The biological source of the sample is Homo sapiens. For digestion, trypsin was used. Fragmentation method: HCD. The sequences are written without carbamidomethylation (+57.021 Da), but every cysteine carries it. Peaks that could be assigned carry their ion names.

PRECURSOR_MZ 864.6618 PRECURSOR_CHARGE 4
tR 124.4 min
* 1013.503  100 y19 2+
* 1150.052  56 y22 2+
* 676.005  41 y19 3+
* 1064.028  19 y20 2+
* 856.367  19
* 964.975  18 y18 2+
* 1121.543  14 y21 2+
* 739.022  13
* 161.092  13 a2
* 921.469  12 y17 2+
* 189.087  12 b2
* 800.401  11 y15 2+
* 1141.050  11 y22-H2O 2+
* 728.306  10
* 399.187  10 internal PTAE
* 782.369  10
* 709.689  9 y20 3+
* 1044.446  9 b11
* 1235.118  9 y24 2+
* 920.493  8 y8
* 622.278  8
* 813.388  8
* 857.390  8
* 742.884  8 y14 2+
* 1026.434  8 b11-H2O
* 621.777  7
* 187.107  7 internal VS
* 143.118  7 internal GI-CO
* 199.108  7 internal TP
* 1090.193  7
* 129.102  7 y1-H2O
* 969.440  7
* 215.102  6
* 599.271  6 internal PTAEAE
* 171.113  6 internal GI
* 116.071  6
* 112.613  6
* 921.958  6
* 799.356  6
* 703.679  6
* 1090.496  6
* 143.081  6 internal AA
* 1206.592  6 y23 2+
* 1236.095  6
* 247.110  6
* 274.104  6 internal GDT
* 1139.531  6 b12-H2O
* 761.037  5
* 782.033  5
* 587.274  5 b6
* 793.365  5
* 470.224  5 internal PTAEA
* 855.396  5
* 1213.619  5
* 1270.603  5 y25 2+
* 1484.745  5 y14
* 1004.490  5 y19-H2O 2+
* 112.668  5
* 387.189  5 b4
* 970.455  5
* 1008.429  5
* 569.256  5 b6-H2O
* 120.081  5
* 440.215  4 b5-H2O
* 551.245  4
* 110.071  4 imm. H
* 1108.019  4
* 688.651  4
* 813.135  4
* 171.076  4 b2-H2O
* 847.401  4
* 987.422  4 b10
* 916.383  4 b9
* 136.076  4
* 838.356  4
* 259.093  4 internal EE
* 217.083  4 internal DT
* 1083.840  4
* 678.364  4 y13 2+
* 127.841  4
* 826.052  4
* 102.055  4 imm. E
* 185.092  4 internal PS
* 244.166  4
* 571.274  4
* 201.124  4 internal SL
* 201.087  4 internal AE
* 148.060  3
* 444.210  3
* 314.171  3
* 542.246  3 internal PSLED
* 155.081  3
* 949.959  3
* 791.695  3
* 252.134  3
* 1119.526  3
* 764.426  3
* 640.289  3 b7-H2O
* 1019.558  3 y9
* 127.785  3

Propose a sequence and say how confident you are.
STPTAEAEEAGIGDTPSLEDEAAGHVTQARMVSK
Conf.: high

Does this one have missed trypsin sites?
The number of missed sites is 1: after R30.

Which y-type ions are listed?
y8, y9, y13, y14, y15, y17, y18, y19, y20, y21, y22, y23, y24 and y25.

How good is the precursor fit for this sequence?
We calculate m/z 864.6612, so the error is +0.7 ppm.

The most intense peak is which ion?
The peak at m/z 1013.503 is the ion y19 2+, which here means the last 19 residues (PSLEDEAAGHVTQARMVSK), charge 2+.